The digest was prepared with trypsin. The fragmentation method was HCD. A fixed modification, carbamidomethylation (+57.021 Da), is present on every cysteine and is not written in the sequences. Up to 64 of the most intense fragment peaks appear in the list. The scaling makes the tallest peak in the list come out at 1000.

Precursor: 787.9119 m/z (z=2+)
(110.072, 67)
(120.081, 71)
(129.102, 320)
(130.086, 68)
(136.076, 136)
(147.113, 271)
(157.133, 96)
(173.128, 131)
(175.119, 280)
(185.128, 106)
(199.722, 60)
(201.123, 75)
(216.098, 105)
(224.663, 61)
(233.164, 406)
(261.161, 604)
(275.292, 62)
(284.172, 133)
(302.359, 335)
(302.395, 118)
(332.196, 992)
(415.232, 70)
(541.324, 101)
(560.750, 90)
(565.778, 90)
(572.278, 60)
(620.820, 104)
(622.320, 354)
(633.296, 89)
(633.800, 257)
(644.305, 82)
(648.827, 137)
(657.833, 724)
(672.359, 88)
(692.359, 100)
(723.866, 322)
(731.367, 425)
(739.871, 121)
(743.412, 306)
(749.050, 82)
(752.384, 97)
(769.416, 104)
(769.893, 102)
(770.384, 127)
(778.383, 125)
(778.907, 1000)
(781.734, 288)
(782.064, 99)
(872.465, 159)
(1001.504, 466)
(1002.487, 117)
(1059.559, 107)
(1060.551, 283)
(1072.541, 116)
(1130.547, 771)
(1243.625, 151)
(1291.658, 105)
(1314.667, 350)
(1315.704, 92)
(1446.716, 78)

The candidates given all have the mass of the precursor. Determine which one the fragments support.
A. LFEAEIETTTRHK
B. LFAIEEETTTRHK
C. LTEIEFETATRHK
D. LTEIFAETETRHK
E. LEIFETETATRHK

B fits best.

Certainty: firm
Peak identities: 147.113 = y1, 284.172 = y2, 541.324 = y4, 743.412 = y6, 872.465 = y7, 1001.504 = y8, 1130.547 = y9, 565.778 = y9^2, 1243.625 = y10, 622.320 = y10^2, 1314.667 = y11, 657.833 = y11^2, 731.367 = y12^2, 261.161 = b2, 332.196 = b3, 1291.658 = b11, 129.102 = y1-H2O, 130.086 = y1-NH3, 648.827 = y11-H2O^2, 233.164 = a2, 778.907 = p-H2O^2, 157.133 = internal-AI-CO, 185.128 = internal-AI, 110.072 = imm H, 120.081 = imm F